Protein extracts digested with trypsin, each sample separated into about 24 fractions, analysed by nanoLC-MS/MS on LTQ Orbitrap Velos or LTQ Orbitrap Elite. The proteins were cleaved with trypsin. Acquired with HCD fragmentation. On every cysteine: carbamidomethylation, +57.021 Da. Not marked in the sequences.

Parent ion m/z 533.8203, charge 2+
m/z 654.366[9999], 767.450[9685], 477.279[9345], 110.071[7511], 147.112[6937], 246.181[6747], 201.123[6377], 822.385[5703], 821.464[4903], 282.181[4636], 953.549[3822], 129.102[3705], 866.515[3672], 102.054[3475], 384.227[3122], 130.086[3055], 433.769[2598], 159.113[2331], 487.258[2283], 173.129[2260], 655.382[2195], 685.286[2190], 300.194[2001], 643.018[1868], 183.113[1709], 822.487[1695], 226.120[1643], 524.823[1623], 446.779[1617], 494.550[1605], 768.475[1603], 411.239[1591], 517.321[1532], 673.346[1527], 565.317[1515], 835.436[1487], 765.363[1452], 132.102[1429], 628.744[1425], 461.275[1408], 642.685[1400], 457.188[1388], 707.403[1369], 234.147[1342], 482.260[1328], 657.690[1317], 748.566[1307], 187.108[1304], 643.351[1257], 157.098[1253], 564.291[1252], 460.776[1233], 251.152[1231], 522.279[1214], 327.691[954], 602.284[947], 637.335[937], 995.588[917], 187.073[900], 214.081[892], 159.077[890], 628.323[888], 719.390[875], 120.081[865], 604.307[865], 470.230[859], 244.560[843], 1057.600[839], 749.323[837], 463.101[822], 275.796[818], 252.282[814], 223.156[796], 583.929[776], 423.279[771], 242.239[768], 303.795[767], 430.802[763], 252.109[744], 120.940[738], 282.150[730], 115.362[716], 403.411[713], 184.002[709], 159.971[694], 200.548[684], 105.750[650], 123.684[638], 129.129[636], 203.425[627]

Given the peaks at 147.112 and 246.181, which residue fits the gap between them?
The spacing of 99.069 matches valine (V), whose residue mass is 99.068.

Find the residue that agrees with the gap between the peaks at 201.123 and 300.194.
The two peaks differ by 99.071; this matches valine (V), residue mass 99.068.

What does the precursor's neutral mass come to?
The m/z less the proton mass (1.00728), all multiplied by 2, is 1065.626 Da.

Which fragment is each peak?
imm. H = 110.071, y1-H2O = 129.102, y1-NH3 = 130.086, y1 = 147.112, SV-CO internal = 159.113, a2 = 173.129, b2-H2O = 183.113, SV internal = 187.108, b2 = 201.123, IH-CO internal = 223.156, y2 = 246.181, IH internal = 251.152, b3-H2O = 282.181, b3 = 300.194, y5++ = 327.691, y6++ = 384.227, b7++ = 411.239, y7++ = 433.769, b8++ = 460.776, b8++ isotope = 461.275, y8++ = 477.279, IHRD internal = 522.279, parent-H2O++ = 524.823, y5-NH3 = 637.335, y5 = 654.366, y6 = 767.450, b7 = 821.464, y7 = 866.515, y8 = 953.549

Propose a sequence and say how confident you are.
#1 LSVIHRDVK, probability 99%

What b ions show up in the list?
b2, b3, b7 and b8.

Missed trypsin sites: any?
1: after R6.

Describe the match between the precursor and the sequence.
Using the theoretical m/z of 533.8220, one obtains an error of -3.2 ppm.